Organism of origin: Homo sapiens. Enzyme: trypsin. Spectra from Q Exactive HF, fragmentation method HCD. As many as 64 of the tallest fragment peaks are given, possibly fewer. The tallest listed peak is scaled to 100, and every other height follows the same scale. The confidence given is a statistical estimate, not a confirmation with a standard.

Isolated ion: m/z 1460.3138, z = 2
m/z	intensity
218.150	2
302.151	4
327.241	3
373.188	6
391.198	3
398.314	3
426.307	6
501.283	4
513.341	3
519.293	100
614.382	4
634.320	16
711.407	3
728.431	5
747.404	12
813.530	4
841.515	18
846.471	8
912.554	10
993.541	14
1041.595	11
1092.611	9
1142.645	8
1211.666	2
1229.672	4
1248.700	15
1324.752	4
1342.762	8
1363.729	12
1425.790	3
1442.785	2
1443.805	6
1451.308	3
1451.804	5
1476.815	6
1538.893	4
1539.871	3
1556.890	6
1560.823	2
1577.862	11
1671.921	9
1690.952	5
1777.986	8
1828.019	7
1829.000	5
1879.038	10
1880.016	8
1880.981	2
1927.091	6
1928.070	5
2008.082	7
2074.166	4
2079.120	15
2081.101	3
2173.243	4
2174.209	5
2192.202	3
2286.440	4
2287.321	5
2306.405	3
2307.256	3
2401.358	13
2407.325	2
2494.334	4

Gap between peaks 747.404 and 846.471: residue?
With a residue mass of 99.068, valine (V) matches the gap of 99.067.

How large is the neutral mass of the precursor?
Mass (neutral) 2918.613 Da, computed as (m/z − 1.00728) × 2.

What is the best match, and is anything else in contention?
{"KVVVSTNIAETSLTIDGVVFVIDPGFAK": 0.99}

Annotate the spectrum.
519.293 → y5
841.515 → b8
634.320 → y6
1248.700 → y12
2079.120 → y20
993.541 → y9
2401.358 → b23
747.404 → y7
1363.729 → y13
1041.595 → b10
1577.862 → y15
912.554 → b9
1879.038 → y18
1671.921 → b16
1092.611 → y10
846.471 → y8
1342.762 → b13
1142.645 → b11
1777.986 → y17
2008.082 → y19
1828.019 → b18
426.307 → b4
1927.091 → b19
1443.805 → b14
1556.890 → b15
373.188 → int(PGFA)
1476.815 → y14
728.431 → b7
1451.804 → precursor-NH3^2+
2174.209 → y21-H2O
1690.952 → y16
2173.243 → b21
1324.752 → b13-H2O
1229.672 → b12
2494.334 → y24
302.151 → int(PGF)
614.382 → b6
2074.166 → b20
1538.893 → b15-H2O
327.241 → b3
1425.790 → b14-H2O
2192.202 → y21
1539.871 → b15-NH3
398.314 → a4
513.341 → b5
1451.308 → precursor-H2O^2+
711.407 → b7-NH3
1211.666 → b12-H2O
218.150 → y2
1560.823 → y15-NH3

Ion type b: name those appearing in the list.
b3, b4, b5, b6, b7, b8, b9, b10, b11, b12, b13, b14, b15, b16, b18, b19, b20, b21 and b23.

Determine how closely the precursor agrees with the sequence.
Theory gives m/z 1460.3075; the error is then +4.3 ppm.

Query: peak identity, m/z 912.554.
For m/z 912.554, the assignment is b9: the first 9 residues (KVVVSTNIA), charge 1+.